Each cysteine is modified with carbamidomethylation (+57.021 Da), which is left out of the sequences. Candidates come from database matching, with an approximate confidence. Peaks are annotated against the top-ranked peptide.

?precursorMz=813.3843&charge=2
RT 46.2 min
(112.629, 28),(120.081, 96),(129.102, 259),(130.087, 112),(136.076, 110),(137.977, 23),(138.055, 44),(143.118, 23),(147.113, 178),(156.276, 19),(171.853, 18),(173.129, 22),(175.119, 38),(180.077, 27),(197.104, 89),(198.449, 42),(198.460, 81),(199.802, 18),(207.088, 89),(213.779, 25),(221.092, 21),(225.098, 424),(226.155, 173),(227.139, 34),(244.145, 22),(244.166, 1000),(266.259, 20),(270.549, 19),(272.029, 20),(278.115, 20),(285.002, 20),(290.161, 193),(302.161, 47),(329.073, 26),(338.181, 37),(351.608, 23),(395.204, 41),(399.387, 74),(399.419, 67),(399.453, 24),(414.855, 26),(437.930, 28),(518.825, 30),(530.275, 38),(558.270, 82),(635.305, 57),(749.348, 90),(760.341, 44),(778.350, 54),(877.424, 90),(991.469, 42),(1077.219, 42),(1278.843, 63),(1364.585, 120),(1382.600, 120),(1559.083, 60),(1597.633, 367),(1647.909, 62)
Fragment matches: y1 = 147.11 | y2 = 244.17 | y5 = 635.31 | y6 = 749.35 | b2 = 225.10 | b3 = 338.18 | b4 = 395.20 | b5 = 558.27 | b7 = 778.35 | b8 = 877.42 | b9 = 991.47 | b12 = 1382.60 | y1-H2O = 129.10 | y1-NH3 = 130.09 | y2-H2O = 226.16 | y2-NH3 = 227.14 | b2-H2O = 207.09 | b7-H2O = 760.34 | b12-H2O = 1364.59 | a2 = 197.10 | a5 = 530.28 | internal-GY = 221.09 | internal-GYG = 278.12 | F immonium = 120.08 | Y immonium = 136.08
Possible sequences:
1. HSLGYGYVNFEDPK: very high
PTMs: none | Monoisotopic mass: 1624.7522 Da | Mass error: +1.2 ppm | Intensity explained: 68% | Bonds covered: 9 of 13 | From protein: Polyadenylate-binding protein (G4VQ61) | Order taken from the database: H1-S2, G6-Y7, F10-D12

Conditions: Sample organism: Schistosoma mansoni. The proteins underwent trypsin digestion.